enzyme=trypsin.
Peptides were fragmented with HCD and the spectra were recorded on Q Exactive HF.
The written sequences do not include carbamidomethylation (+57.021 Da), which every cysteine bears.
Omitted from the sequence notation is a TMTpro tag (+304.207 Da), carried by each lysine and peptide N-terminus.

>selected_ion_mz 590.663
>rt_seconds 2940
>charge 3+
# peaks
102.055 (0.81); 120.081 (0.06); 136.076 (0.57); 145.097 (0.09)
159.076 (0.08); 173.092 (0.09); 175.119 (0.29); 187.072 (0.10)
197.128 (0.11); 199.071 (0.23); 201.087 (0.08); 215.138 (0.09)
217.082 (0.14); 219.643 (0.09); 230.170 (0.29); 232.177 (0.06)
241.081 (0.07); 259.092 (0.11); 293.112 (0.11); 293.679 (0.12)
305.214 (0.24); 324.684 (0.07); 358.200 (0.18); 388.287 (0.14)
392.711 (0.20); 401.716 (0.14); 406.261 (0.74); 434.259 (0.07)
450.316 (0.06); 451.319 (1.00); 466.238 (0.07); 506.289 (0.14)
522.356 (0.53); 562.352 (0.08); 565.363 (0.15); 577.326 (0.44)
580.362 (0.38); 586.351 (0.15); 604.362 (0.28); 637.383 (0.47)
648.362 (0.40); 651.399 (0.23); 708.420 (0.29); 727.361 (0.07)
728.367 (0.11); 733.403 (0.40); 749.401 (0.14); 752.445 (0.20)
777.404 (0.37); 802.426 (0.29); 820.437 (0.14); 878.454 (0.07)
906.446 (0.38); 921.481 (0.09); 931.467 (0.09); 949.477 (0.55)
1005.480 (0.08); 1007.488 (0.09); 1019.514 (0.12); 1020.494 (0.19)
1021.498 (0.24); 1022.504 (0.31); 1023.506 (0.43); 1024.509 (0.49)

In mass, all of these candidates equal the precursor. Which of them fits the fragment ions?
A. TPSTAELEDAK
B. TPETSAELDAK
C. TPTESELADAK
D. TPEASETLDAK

Option C. Count the b and y ions that match: 4 for A, 6 for B, 9 for C and 4 for D.

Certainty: confident, 99%
Peak labels:
* 451.319 = y1
* 522.356 = y2
* 637.383 = y3
* 708.420 = y4
* 406.261 = b1
* 604.362 = b3
* 733.403 = b4
* 820.437 = b5
* 949.477 = b6
* 586.351 = b3-H2O
* 802.426 = b5-H2O
* 931.467 = b6-H2O
* 921.481 = a6
* 102.055 = Imm-E
* 305.214 = tag ion